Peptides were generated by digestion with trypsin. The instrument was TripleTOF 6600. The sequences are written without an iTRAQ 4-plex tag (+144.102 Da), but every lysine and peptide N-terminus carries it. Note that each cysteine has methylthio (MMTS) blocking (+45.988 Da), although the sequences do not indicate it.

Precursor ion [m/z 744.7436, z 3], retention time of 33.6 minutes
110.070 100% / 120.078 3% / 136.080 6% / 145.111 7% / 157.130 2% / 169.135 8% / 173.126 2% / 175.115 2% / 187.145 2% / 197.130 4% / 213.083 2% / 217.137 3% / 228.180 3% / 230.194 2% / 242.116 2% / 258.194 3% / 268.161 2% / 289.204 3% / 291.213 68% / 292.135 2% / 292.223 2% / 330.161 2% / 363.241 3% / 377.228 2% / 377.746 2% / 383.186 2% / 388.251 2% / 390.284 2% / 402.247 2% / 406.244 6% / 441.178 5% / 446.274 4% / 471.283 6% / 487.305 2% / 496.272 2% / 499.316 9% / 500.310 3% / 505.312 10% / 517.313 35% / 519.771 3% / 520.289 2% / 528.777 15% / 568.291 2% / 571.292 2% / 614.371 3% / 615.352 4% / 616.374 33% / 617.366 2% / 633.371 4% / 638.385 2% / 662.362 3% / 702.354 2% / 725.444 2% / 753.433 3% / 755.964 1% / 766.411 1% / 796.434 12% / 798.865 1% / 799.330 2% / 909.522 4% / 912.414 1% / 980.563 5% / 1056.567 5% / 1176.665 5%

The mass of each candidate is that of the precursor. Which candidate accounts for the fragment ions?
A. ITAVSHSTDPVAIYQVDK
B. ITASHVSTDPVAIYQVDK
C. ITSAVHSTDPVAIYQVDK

The answer is C, ITSAVHSTDPVAIYQVDK. Count the b and y ions that match: 14 for A, 14 for B and 16 for C.

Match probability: 0.99
Peak assignments: 110.070 (Imm-H) | 145.111 (whole tag) | 169.135 (int. PV-CO) | 197.130 (int. PV) | 230.194 (a1) | 258.194 (b1) | 291.213 (y1) | 377.228 (b6++) | 406.244 (y2) | 446.274 (b3) | 487.305 (y3-H2O) | 505.312 (y3) | 517.313 (b4) | 519.771 (b9-H2O++) | 528.777 (b9++) | 568.291 (b10-H2O++) | 615.352 (y4-H2O) | 616.374 (b5) | 633.371 (y4) | 662.362 (b12++) | 725.444 (a6) | 753.433 (b6) | 796.434 (y5) | 909.522 (y6) | 980.563 (y7) | 1176.665 (y9)